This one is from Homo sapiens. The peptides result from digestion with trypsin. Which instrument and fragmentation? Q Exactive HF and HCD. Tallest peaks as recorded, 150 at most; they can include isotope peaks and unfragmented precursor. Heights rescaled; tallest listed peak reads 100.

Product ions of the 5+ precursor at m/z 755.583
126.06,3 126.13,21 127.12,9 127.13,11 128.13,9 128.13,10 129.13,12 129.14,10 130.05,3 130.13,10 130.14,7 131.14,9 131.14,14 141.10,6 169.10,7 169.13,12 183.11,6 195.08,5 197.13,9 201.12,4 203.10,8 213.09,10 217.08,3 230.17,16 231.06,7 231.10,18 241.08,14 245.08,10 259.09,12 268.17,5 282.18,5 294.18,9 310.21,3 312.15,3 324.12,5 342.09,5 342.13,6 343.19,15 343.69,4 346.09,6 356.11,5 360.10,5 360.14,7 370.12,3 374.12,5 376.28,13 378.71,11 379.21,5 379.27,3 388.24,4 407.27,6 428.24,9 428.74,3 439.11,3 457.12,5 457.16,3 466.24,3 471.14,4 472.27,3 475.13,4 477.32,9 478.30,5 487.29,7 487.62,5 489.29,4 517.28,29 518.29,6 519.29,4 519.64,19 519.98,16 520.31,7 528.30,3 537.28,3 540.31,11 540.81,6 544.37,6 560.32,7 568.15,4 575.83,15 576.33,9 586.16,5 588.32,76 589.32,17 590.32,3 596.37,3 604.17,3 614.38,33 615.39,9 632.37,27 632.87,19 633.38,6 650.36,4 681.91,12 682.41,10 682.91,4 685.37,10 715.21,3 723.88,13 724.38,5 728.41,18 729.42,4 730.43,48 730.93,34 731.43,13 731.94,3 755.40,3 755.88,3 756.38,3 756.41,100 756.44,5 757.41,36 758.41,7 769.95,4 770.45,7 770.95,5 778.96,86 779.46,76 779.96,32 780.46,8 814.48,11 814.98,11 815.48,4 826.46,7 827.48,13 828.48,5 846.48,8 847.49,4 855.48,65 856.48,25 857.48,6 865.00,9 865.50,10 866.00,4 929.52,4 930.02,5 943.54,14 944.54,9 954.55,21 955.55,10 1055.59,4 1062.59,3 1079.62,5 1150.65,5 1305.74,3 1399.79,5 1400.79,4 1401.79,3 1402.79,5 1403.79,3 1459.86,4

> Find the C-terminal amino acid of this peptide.
K = lysine.

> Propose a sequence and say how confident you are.
[TMT6plex]-GTEAPAVVTEEEDDDEETAPPVIAPRPDHTK[TMT6plex]
How sure: 0.99

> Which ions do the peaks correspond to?
778.96 = y(12)++ | 779.46 = y(12)++ isotope | 588.32 = b(4) | 855.48 = b(7) | 730.43 = y(11)++ | 730.93 = y(11)++ isotope | 614.38 = y(3) | 779.96 = y(12)++ 2nd isotope | 517.28 = b(3) | 632.37 = y(9)++ | 856.48 = b(7) isotope | 126.13 = tag reporter | 954.55 = b(8) | 632.87 = y(9)++ isotope | 519.64 = y(12)+++ | 231.10 = internal TE | 589.32 = b(4) isotope | 230.17 = whole tag | 519.98 = y(12)+++ isotope | 575.83 = y(8)++ | 241.08 = internal EE-H2O | 131.14 = tag reporter | 731.43 = y(11)++ 2nd isotope | 827.48 = a(7) | 376.28 = y(1) | 681.91 = y(10)++ | 169.13 = internal PV-CO | 259.09 = internal EE | 129.13 = tag reporter | 814.48 = y(13)++ | 127.13 = tag reporter | 814.98 = y(13)++ isotope | 540.31 = y(7)++ | 955.55 = b(8) isotope | 129.14 = tag reporter | 682.41 = y(10)++ isotope | 245.08 = internal ED | 685.37 = b(5) | 128.13 = tag reporter | 130.13 = tag reporter | 213.09 = internal PD | 865.50 = y(14)++ isotope | 294.18 = internal PPV | 576.33 = y(8)++ isotope | 128.13 = tag reporter | 615.39 = y(3) isotope | 127.12 = tag reporter | 865.00 = y(14)++ | 477.32 = y(2) | 197.13 = internal PV | 131.14 = tag reporter | 780.46 = y(12)++ 3rd isotope | 203.10 = internal TE-CO | 360.14 = internal TEE | 169.10 = internal AP | 770.45 = y(12)-NH3++ | 487.29 = y(11)+++ | 231.06 = internal DD | 826.46 = y(5) | 520.31 = y(12)+++ 2nd isotope | 130.14 = tag reporter | 560.32 = a(4) | 407.27 = internal PPVI | 183.11 = internal VT-H2O | 342.13 = internal TEE-H2O | 857.48 = b(7) 2nd isotope | 540.81 = y(7)++ isotope | 141.10 = internal AP-CO | 518.29 = b(3) isotope | 633.38 = y(9)++ 2nd isotope | 346.09 = internal DDD | 478.30 = internal PPVIA | 828.48 = a(7) isotope | 374.12 = internal EED | 268.17 = internal PAV | 356.11 = internal EED-H2O | 487.62 = y(11)+++ isotope | 282.18 = internal IAP | 1079.62 = y(7) | 360.10 = internal EDD | 1150.65 = y(8) | 930.02 = y(15)++ isotope | 770.95 = y(12)-NH3++ isotope | 342.09 = internal EDD-H2O | 201.12 = internal VT | 866.00 = y(14)++ 2nd isotope | 489.29 = a(3) | 815.48 = y(13)++ 2nd isotope | 929.52 = y(15)++ | 475.13 = internal EDDD | 769.95 = y(12)-H2O++ | 388.24 = b(2) | 682.91 = y(10)++ 2nd isotope | 1055.59 = b(9) | 1459.86 = y(11) | 217.08 = internal ED-CO | 590.32 = b(4) 2nd isotope | 466.24 = internal PRPD | 1062.59 = y(7)-NH3 | 310.21 = internal PVI | 596.37 = y(3)-H2O | 731.94 = y(11)++ 3rd isotope